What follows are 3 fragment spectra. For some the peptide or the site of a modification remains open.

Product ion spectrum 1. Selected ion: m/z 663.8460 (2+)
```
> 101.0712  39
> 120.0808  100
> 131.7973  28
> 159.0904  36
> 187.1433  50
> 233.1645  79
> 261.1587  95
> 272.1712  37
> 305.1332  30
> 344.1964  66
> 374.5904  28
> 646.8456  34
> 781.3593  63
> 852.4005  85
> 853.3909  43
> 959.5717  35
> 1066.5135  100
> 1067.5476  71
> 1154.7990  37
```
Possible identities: {"IFTIAQW[Dioxidation]YPR": 0.40}
Annotation: 101.0712 Imm-Q | 120.0808 Imm-F | 159.0904 Imm-W | 233.1645 a2 | 261.1587 b2 | 272.1712 y2 | 344.1964 b3-H2O | 781.3593 y5 | 852.4005 y6 | 1066.5135 y8

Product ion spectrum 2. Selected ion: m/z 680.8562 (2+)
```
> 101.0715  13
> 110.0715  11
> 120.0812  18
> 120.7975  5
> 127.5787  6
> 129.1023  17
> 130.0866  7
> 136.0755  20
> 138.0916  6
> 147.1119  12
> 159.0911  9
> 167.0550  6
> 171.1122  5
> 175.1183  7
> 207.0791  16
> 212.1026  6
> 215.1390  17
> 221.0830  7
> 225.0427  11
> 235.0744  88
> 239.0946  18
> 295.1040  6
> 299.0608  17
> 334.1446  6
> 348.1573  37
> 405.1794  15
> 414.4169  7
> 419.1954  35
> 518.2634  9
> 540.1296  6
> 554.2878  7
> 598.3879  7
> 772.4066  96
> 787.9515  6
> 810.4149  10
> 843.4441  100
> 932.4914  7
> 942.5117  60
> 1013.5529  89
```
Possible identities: {"M[Dioxidation]AIAVAPVTNWR": 0.90}
Annotation: 159.0911 Imm-W | 171.1122 int(AV) | 175.1183 y1 | 207.0791 a2 | 235.0744 b2 | 348.1573 b3 | 419.1954 b4 | 518.2634 b5 | 772.4066 y6 | 843.4441 y7 | 942.5117 y8 | 1013.5529 y9

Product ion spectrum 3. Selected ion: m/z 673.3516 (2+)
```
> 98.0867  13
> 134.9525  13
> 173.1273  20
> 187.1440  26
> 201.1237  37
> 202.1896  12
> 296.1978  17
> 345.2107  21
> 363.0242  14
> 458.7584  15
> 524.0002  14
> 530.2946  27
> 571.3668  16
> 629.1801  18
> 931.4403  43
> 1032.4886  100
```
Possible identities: {"VTITSNAEGQPTK": 0.90}
Annotation: 173.1273 a2 | 201.1237 b2 | 296.1978 b3-H2O | 345.2107 y3 | 530.2946 y5 | 931.4403 y9 | 1032.4886 y10

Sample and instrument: This sample is of Flavobacterium johnsoniae origin. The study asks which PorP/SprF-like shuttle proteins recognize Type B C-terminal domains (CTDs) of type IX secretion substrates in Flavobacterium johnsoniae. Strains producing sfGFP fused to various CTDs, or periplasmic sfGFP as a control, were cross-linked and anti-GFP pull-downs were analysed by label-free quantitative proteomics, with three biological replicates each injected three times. The proteins were cleaved with trypsin. Instrument of acquisition: Q Exactive Plus. These are deconvoluted peaks, so an ion of higher charge, the precursor included, can appear at its 1+ m/z.